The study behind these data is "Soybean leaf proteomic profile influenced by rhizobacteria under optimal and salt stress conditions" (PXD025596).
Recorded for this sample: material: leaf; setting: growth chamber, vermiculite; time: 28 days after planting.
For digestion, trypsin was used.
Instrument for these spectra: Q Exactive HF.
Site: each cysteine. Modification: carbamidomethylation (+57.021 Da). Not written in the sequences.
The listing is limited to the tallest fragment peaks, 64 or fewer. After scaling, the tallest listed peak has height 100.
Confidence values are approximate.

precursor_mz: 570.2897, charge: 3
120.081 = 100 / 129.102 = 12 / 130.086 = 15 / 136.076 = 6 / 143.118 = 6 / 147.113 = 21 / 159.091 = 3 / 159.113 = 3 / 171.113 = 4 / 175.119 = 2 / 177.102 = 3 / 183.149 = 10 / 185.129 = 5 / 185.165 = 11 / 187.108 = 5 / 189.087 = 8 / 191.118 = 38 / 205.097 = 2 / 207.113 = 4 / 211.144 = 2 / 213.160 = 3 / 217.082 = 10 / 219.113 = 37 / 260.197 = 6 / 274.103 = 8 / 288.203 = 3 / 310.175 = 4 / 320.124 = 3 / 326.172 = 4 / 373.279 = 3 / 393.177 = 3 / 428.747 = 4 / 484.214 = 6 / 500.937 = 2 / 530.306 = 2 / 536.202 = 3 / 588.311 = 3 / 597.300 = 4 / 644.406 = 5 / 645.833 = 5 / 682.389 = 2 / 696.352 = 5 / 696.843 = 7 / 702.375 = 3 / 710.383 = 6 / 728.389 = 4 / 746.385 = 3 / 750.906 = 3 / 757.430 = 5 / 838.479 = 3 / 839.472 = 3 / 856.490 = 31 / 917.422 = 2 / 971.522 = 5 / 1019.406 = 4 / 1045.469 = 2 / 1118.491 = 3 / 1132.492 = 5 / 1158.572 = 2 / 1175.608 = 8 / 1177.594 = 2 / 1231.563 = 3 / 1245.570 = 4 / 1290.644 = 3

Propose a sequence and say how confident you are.
1) FAVSEGFDPDRDLIK (confident)

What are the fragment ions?
120.081 -> F immonium; 191.118 -> a2; 219.113 -> b2; 856.490 -> y7; 147.113 -> y1; 130.086 -> y1-NH3; 129.102 -> y1-H2O; 217.082 -> internal SE; 189.087 -> internal SE-CO; 274.103 -> internal SEG; 1175.608 -> y10; 143.118 -> internal AV-CO; 260.197 -> y2; 710.383 -> internal PDRDLI; 484.214 -> internal DPDR; 696.352 -> y12++; 971.522 -> y8; 644.406 -> y5; 187.108 -> internal VS; 428.747 -> y7++; 171.113 -> internal AV; 597.300 -> internal PDRDL; 373.279 -> y3; 588.311 -> y10++; 320.124 -> internal GFD; 838.479 -> y7-H2O; 159.113 -> internal VS-CO; 177.102 -> internal GF-CO; 839.472 -> y7-NH3; 205.097 -> internal GF; 1158.572 -> y10-NH3

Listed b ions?
b2.